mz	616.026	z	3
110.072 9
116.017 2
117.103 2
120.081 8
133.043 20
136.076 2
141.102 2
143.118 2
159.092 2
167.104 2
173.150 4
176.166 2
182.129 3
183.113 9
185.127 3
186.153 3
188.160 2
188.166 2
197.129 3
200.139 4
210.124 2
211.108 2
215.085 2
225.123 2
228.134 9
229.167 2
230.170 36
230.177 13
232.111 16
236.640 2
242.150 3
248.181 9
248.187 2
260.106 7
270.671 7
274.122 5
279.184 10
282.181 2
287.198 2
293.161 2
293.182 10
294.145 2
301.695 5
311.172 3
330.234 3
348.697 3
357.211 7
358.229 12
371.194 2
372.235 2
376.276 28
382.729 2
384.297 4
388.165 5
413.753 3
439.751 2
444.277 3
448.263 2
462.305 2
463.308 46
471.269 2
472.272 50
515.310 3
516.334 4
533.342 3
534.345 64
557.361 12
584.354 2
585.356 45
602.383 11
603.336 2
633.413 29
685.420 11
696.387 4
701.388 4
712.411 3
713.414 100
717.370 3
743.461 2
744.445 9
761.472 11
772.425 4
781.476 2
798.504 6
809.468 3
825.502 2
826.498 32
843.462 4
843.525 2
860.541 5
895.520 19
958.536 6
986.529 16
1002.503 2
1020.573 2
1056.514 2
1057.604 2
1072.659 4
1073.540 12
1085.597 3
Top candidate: [TMT6plex]-QNLQIC[Carbamidomethyl]VQVASK[TMT6plex]
Estimated confidence: 60%
Lower-ranked matches: [TMT6plex]-QNLQLC[Carbamidomethyl]VQVASK[TMT6plex] 40%
Leucine and isoleucine cannot be told apart here.
Matched peaks (top candidate): 133.04 imm. C(cam), 200.14 internal-NL-CO, 228.13 internal-NL, 230.17 whole tag, 232.11 internal-C[Carbamidomethyl]V-CO, 242.15 internal-LQ, 260.11 internal-C[Carbamidomethyl]V, 274.12 internal-IC[Carbamidomethyl], 330.23 a_1, 358.23 b_1, 372.24 y_5-H2O^2, 376.28 y_1, 388.17 internal-C[Carbamidomethyl]VQ, 444.28 a_2, 463.31 y_2, 472.27 b_2, 516.33 y_3-H2O, 534.35 y_3, 557.36 a_3, 585.36 b_3, 633.41 y_4, 685.42 a_4, 696.39 b_4-NH3, 713.41 b_4, 743.46 y_5-H2O, 744.45 y_5-NH3, 761.47 y_5, 798.50 a_5, 809.47 b_5-NH3, 826.50 b_5, 860.54 y_6, 958.54 a_6, 986.53 b_6, 1020.57 y_7, 1057.60 a_7, 1085.60 b_7

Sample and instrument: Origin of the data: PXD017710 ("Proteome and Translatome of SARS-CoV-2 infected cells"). Source organism: Homo sapiens. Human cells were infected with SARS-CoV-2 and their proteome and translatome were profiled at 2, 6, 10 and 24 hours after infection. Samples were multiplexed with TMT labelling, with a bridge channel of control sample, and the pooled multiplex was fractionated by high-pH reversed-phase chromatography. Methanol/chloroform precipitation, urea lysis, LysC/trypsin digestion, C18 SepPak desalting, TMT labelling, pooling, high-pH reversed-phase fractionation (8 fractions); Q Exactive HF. Sample conditions: run type: fraction series; material: cells; fraction: 6. Protease: trypsin. The spectra come from Q Exactive HF, and fragmentation was by HCD.